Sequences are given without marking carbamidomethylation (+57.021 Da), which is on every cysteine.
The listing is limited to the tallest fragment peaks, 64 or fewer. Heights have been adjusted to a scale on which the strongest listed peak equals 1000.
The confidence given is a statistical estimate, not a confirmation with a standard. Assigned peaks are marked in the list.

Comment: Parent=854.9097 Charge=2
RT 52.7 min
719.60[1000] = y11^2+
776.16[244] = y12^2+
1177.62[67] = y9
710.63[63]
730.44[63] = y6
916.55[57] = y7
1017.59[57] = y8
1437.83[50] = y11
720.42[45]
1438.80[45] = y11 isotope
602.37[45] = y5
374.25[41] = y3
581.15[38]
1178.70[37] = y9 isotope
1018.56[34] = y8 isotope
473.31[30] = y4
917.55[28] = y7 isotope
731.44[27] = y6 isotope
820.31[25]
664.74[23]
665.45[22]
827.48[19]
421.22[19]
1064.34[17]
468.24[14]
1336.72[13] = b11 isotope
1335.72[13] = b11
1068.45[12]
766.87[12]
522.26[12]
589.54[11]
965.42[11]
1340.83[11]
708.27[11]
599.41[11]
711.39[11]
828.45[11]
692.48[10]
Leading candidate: SALPYCTWQEVQAR, probability 0.99
Mods: only the fixed ones | Molecular formula: C75H113N21O23S | Mass error: +0.6 ppm | Matched intensity: 82% | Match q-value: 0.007 | Observed mass: 1707.805 Da | Order not shown by the fragments: S1-A2, P4-Y5, Q12-R14

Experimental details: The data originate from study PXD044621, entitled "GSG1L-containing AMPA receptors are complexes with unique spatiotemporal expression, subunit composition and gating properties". organism=Rattus norvegicus. The sample: material: brain membranes; extract: affinity purified protein complexes, in-gel tryptic digest. The digest was prepared with trypsin. MS/MS acquired on LTQ Orbitrap Elite. Low-resolution MS/MS; allow 0.5 m/z on fragment masses.